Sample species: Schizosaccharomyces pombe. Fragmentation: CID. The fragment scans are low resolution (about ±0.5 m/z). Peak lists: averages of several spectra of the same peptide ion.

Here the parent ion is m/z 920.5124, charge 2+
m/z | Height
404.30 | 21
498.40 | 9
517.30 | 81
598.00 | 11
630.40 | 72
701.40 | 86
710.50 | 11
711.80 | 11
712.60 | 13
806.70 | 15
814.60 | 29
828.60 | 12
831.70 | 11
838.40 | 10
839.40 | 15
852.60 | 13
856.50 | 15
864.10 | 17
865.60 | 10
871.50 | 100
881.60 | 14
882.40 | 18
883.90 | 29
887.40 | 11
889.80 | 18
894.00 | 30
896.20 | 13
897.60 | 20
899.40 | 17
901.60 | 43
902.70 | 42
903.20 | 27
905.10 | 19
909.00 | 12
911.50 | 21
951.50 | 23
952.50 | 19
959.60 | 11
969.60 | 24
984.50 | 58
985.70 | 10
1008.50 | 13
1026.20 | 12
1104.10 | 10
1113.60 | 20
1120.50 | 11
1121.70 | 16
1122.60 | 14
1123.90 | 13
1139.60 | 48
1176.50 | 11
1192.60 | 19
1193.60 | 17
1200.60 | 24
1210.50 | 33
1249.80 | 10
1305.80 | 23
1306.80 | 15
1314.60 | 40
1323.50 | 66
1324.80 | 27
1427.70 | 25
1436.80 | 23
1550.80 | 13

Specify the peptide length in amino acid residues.
17 amino acid residues.

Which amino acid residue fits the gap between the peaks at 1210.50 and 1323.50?
The difference is 113.00, which corresponds to leucine or isoleucine (L/I), residue mass 113.08.

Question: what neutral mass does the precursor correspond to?
Take the m/z, subtract 1.00728, multiply what remains by 2, and you get 1839.010 Da.

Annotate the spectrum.
404.30 y3 +NDR | 517.30 y4 +L | 630.40 y5 +I | 701.40 y6 +A | 814.60 y7 +L | 871.50 y8 +G | 984.50 y9 +L | 1113.60 y10 +E | 1200.60 y11 +S | 1314.60 y12 +N | 1427.70 y13 +L | 806.70 y15^2+ +AI | 856.50 b8 | 969.60 b9 +L | 1139.60 b11 +GL | 1210.50 b12 +A | 1323.50 b13 +I | 1436.80 b14 +L | 1550.80 b15 +N | 838.40 b8-H2O | 839.40 b8-NH3 | 951.50 b9-H2O | 1008.50 b10-H2O | 1121.70 b11-H2O | 1192.60 b12-H2O | 1305.80 b13-H2O | 498.40 a5 | 911.50 p-H2O^2+ | 1306.80 b13-H2O isotope

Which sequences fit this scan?
  VEAILNSELGLAILNDR (confidence 99%)

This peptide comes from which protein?
Probable Rho-GTPase-activating protein 7 (rga7, O94466), residues 35 to 51.

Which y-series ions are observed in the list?
y3, y4, y5, y6, y7, y8, y9, y10, y11, y12, y13 and y15.